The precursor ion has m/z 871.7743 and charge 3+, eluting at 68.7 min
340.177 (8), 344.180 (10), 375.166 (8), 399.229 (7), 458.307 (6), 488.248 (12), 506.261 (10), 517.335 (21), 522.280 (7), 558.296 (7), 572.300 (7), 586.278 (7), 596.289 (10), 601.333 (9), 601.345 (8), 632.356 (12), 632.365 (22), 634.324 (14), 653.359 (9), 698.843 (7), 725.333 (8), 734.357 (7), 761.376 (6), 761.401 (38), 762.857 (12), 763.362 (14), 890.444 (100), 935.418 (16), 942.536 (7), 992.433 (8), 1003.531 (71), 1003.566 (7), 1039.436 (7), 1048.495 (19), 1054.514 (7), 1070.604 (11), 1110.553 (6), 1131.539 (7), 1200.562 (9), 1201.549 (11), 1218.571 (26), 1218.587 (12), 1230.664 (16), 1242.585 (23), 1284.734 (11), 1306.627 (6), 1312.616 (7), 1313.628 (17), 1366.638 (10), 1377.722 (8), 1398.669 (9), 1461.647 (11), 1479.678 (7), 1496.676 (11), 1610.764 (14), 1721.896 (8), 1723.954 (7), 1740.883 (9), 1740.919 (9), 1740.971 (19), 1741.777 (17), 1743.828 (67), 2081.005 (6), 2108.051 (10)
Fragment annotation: [(375.17, "b4-H2O"), (488.25, "b5-H2O"), (506.26, "b5"), (517.34, "y5"), (632.37, "y6"), (634.32, "b6"), (761.40, "y7"), (890.44, "y8"), (935.42, "b9"), (1003.53, "y9"), (1048.50, "b10"), (1054.51, "y19 2+"), (1218.57, "b12-H2O"), (1230.66, "y11"), (1366.64, "b13-NH3"), (1377.72, "y12"), (1479.68, "b14-H2O"), (1610.76, "b15"), (2108.05, "y19")]
Suggested sequence: SAFSLQGDELSTFNLLEEDGTIVK
Confidence: highly likely, 90%
Modified residues: none
Formula: C115H181N27O42
Calculated mass: 2612.2857 Da
Precursor mass error: +5.9 ppm
Bonds covered: 11 of 23
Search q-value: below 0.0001
Observed mass: 2612.301 Da
Residues the ladder does not order: S1-L5, G7-E9, S11-T12, N14-L15, G20-K24

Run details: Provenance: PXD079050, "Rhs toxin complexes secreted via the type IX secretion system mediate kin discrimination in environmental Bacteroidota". The biological material was derived from Chryseobacterium nematophagum. Sample details: material: culture supernatant (secreted proteins); time: overnight culture; extract: TCA precipitation. The proteins had been digested by trypsin. Instrument | timsTOF HT.